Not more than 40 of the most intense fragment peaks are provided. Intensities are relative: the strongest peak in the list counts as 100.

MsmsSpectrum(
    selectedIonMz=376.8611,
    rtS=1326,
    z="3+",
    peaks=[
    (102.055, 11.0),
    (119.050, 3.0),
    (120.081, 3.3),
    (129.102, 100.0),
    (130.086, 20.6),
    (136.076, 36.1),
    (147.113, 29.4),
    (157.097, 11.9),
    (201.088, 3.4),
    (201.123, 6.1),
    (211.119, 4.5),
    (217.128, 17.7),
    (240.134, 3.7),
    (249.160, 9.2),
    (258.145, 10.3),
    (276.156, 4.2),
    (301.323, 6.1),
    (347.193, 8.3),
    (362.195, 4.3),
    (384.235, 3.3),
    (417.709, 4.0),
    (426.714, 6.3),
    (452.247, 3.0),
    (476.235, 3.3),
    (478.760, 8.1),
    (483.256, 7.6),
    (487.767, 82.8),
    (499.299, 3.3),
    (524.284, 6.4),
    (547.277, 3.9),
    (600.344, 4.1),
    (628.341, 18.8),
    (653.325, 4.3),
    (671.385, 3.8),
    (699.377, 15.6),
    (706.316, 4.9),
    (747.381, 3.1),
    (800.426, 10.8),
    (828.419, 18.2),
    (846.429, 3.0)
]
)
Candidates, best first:
  YIEYRGAEK, probability 0.99
Precursor mass error: +0.3 ppm; Share of listed intensity explained: 49%; Backbone bonds with an ion: 6 of 8; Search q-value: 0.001; Residues the ladder does not order: Y4-G6
Labelled peaks: y_1-18 129.102 | imm(Y) 136.076 | y_1 147.113 | y_1-17 130.086 | imm(E) 102.055 | y_2-18 258.145 | a_2 249.160 | y_3 347.193 | y_8(2+) 483.256 | y_7(2+) 426.714 | y_6(2+) 362.195 | y_2 276.156 | y_7-18(2+) 417.709

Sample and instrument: Species of origin: Mus musculus. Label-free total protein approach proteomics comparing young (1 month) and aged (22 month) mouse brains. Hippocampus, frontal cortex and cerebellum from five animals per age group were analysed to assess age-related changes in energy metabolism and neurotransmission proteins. Experimental condition: strain: C57BL/10J; extract: SDS lysate, MED FASP LysC and trypsin digest. Digestion was done with trypsin. Mass spectrometer: Q Exactive HF. Fragmentation method: HCD.